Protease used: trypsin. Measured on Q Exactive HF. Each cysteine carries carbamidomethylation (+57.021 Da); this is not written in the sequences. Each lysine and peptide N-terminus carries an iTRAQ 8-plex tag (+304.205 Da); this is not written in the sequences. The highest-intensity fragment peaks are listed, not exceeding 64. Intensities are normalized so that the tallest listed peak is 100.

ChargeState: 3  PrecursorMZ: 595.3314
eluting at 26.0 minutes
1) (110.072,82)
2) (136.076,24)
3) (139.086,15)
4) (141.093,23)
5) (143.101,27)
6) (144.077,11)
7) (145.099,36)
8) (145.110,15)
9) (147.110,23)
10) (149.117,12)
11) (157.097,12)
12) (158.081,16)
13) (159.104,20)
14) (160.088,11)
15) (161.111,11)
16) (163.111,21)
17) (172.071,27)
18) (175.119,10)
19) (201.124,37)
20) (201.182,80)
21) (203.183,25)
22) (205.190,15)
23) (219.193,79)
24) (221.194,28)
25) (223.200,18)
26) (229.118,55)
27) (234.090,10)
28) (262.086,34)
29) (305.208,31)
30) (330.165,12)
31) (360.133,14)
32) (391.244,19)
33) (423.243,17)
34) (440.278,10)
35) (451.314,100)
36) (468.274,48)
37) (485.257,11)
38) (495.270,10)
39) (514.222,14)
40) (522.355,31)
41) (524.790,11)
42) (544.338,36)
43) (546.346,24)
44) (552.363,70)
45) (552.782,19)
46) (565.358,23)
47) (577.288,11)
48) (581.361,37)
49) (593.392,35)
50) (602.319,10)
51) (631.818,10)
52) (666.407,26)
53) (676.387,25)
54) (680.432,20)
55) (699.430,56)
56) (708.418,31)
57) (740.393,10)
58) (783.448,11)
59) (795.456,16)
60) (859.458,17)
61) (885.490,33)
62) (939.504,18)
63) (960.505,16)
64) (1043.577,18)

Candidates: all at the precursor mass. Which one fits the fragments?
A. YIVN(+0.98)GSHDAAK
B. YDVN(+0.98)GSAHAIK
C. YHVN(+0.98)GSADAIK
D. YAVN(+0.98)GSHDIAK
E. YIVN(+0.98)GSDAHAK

The answer is A, YIVN(+0.98)GSHDAAK. The number of matched b and y ions is 14 for A, 2 for B, 2 for C, 4 for D and 12 for E.

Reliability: 0.99
Fragment matches: {"immonium H": 110.072, "immonium Y": 136.076, "y5++": 423.243, "a1": 440.278, "y1": 451.314, "b1": 468.274, "y7++": 495.270, "y2": 522.355, "y8++": 552.782, "b2": 581.361, "y3": 593.392, "y9++": 602.319, "b9++": 631.818, "b3": 680.432, "y4": 708.418, "b4": 795.456, "b6": 939.504}